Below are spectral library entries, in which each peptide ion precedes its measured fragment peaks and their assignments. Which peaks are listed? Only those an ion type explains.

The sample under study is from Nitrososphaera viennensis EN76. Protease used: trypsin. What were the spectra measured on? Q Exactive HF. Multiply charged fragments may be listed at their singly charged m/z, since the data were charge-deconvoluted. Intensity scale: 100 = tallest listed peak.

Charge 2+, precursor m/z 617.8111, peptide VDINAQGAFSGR
1135.539	12 "y11+"
1020.516	14 "y10+"
907.438	78 "y9+"
890.408	10 "y9-NH3+"
793.394	57 "y8+"
722.357	52 "y7+"
705.330	11 "y7-NH3+"
594.299	72 "y6+"
537.278	10 "y5+"
513.267	6 "b5+"
466.240	14 "y4+"
414.197	9 "int. DINA"
343.160	6 "int. DIN"
328.185	6 "b3+"
319.173	9 "y3+"
299.171	8 "int. INA"
215.103	20 "b2+"
187.108	10 "a2+"
175.119	13 "y1+"
158.092	6 "y1-NH3+"
120.081	11 "Imm-F"
86.097	100 "Imm-L/I"
How sure: 0.99

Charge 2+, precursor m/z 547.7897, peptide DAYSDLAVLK
908.504	22 "y8+"
745.445	49 "y7+"
658.412	17 "y6+"
543.384	6 "y5+"
430.301	8 "y4+"
399.222	4 "int. DLAV"
387.187	14 "int. SDLA"
359.263	9 "y3+"
300.154	3 "int. DLA"
260.197	15 "y2+"
251.102	3 "int. YS"
223.108	7 "int. YS-CO"
187.071	19 "b2+"
159.076	55 "a2+"
147.113	11 "y1+"
136.076	100 "Imm-Y"
130.086	4 "y1-NH3+"
129.102	11 "y1-H2O+"
88.040	4 "a1+"
86.097	24 "Imm-L/I"
84.081	4 "Imm-K-NH3"
How sure: 0.99

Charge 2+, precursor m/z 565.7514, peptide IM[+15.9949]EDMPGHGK
1130.496	29 "p+"
1017.411	40 "y9+"
953.408	19 "y9-CH4SO+"
870.377	65 "y8+"
852.362	18 "y8-H2O+"
741.333	27 "y7+"
626.306	23 "y6+"
533.751	21 "p-CH4SO++"
523.152	5 "int. M[+15.9949]EDM"
495.267	65 "y5+"
398.215	6 "y4+"
392.110	5 "int. M[+15.9949]ED"
390.169	5 "b3+"
341.192	9 "y3+"
292.139	4 "int. PGH"
261.126	22 "b2+"
204.134	15 "y2+"
197.128	13 "b2-CH4SO+"
147.113	14 "y1+"
130.086	8 "y1-NH3+"
129.102	67 "y1-H2O+"
110.072	21 "Imm-H"
86.097	100 "Imm-L/I"
84.081	26 "Imm-K-NH3"
How sure: 0.99

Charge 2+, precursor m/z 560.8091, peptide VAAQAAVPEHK
1021.533	20 "y10+"
862.440	17 "y8-NH3+"
861.456	22 "y8-H2O+"
751.409	57 "y7+"
680.372	34 "y6+"
609.335	12 "y5+"
510.267	100 "y4+"
342.175	19 "int. AAQA"
284.172	30 "y2+"
271.139	20 "int. AAQ"
242.150	17 "b3+"
171.113	58 "b2+"
147.113	10 "y1+"
143.118	28 "a2+"
129.102	13 "y1-H2O+"
110.072	14 "Imm-H"
84.081	10 "Imm-K-NH3"
How sure: 0.99